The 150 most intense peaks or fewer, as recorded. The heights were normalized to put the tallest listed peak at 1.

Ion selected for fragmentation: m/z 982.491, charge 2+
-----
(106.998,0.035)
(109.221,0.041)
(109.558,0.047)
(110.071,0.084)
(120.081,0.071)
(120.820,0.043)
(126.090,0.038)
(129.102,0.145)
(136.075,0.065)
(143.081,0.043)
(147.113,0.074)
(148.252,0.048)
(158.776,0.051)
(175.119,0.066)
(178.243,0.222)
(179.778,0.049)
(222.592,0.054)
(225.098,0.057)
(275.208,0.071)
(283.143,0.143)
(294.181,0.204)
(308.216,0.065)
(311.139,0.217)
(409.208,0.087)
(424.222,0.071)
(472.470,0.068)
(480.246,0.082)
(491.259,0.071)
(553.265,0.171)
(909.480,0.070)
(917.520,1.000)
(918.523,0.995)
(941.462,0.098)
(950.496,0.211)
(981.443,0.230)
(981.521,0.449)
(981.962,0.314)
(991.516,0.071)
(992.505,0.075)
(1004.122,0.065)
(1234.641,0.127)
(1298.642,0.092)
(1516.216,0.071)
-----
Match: FYLEIKDKM[+15.9949]QTAADFK
Estimated confidence: 99%
Elemental formula: C90H138N20O27S
Matched intensity: 30%
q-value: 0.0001
Precursor neutral mass: 1962.967 Da
Residues the ladder does not order: F1-Y2, K6-D7, K8-A12
Peaks accounted for:
  120.081 immonium F
  129.102 y1-H2O
  136.075 immonium Y
  147.113 y1
  283.143 a2
  294.181 y2
  311.139 b2
  409.208 y3
  424.222 b3
  480.246 y4
  553.265 b4
  909.480 b7
  950.496 precursor-CH4SO(2+)
  991.516 y9-CH4SO
  1234.641 y11-CH4SO
  1298.642 y11

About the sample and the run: The specimen is from Prevotella intermedia ATCC 25611 = DSM 20706. The sample: strain: ATCC 25611; medium: brain-heart infusion and tryptic soy broth with hemin, vitamin K and cysteine; time: 24 h growth. Peptides were produced with trypsin as the protease. MS/MS acquired on Orbitrap Fusion Lumos.